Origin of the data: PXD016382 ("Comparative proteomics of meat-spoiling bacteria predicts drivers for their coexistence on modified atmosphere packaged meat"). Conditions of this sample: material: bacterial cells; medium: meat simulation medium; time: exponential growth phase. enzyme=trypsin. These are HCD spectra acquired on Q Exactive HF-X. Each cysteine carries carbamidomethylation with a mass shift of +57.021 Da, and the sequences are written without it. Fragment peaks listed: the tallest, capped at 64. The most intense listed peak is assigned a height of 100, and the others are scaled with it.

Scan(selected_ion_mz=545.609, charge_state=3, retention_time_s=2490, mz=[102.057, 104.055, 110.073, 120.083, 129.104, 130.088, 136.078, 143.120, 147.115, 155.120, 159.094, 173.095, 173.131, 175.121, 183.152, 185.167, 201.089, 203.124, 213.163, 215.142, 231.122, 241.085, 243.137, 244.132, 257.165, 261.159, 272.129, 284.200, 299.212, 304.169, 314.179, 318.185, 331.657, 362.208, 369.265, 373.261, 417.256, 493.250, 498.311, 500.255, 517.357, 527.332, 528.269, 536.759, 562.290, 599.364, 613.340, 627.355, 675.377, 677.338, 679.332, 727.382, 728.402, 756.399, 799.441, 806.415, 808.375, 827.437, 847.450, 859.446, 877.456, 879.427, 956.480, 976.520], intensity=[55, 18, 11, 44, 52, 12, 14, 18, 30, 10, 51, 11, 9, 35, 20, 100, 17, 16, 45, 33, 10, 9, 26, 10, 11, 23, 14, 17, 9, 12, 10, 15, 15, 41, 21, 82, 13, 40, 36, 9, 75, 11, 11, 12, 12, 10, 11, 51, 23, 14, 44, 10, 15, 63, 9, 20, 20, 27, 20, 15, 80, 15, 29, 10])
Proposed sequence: RLVEEEAEWMTNK (firm, 99%)
Modified residues: none | Theoretical neutral mass: 1633.7770 Da | Share of listed intensity explained: 42% | Order not fixed by the main ion series: R1-V3
What each peak is: 102.057 = E immonium | 104.055 = M immonium | 129.104 = y1-H2O | 130.088 = y1-NH3 | 147.115 = y1 | 159.094 = W immonium | 173.095 = y3-NH3²⁺ | 244.132 = y2-NH3 | 261.159 = y2 | 314.179 = b5²⁺ | 331.657 = y5-NH3²⁺ | 362.208 = y3 | 369.265 = b3 | 493.250 = y4 | 498.311 = b4 | 627.355 = b5 | 679.332 = y5 | 728.402 = a6 | 756.399 = b6 | 799.441 = a7 | 808.375 = y6 | 827.437 = b7 | 956.480 = b8
Probably mixed in: LVAMLENTAK, 2+, precursor 545.31. Ions: 213.163 = b2 | 284.200 = b3 | 562.290 = y5 | 675.377 = y6 | 806.415 = y7 | 877.456 = y8 | 976.520 = y9